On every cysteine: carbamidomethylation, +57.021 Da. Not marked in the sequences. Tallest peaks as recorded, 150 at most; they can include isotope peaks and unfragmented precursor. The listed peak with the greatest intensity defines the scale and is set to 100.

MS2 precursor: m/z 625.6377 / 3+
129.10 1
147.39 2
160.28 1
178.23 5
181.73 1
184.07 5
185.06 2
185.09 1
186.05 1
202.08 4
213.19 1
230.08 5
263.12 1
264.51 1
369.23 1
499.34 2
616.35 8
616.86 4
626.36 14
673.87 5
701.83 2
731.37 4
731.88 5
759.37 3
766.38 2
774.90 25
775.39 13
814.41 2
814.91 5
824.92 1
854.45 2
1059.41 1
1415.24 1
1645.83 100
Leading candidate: NDPSDDYRDQGLVRPK
Estimated probability: 0.90
Formula: C78H123N25O29 | Calculated mass: 1873.8919 Da | Matched intensity: 70% | Bond coverage: 6 of 15 | Protein's organism: Trichoplusia ni | Stretches of unproven order: N1-D2, Y7-L12, V13-K16
Peaks accounted for: 499.34 -> y4, 616.35 -> y10++, 673.87 -> y11++, 731.37 -> y12++, 774.90 -> y13++, 1645.83 -> y14, 230.08 -> b2, 129.10 -> y1-H2O, 766.38 -> y13-NH3++, 814.41 -> y14-H2O++, 814.91 -> y14-NH3++, 202.08 -> a2, 185.09 -> internal PS

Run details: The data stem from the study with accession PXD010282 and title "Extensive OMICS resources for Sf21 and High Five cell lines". Organisms in this study: Spodoptera frugiperda and Trichoplusia ni. The sample: strain: High Five; material: cells; extract: tryptic peptides, high pH reversed-phase prefractionated; method: MaxQuant Andromeda peak list, HCD FTMS. The enzyme used for digestion was trypsin. The software merged each recognised isotope cluster into one peak at charge 1.